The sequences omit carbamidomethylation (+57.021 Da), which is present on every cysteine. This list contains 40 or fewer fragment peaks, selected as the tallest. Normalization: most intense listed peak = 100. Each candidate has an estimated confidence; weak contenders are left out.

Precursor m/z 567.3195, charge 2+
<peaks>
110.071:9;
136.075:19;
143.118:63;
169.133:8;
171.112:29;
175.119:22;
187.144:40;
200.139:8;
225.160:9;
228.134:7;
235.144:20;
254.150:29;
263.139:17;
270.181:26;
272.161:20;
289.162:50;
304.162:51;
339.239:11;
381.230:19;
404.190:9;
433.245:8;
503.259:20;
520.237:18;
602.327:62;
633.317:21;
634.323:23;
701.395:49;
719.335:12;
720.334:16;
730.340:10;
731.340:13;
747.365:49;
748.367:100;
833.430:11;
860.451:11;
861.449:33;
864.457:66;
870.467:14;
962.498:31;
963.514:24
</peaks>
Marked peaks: y1 +R 175.119, y2 +N 289.162, y3 +D 404.190, y4 +V 503.259, y5 +V 602.327, y6 +V 701.395, y7 +Y 864.457, b2 +GL 171.112, b3 +V 270.181, b4 +Y 433.245, a2 143.118, internal VY-CO 235.144, internal VY 263.139, immonium Y 136.075
Suggested sequence: GLVYVVVDNR
How sure: 99%
Competing matches: none found
Formula: C51H84N14O15
Calculated monoisotopic mass: 1132.6241 Da
Precursor error: +0.3 ppm
Matched intensity: 44%
Bond coverage: 8 of 9
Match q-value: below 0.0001
Precursor neutral mass: 1132.624 Da
Probable co-eluting peptide: GLTINLTDER, charge 2, m/z 566.30; its peaks: b3 272.161, y2 304.162, y4 520.237, y5 633.317, y6 747.365, y7 860.451

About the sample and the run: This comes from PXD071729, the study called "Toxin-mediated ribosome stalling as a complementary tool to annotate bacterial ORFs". Sample species: Mycobacterium tuberculosis H37Rv. Cleavage enzyme: trypsin. Mass spectrometer used: Orbitrap Eclipse.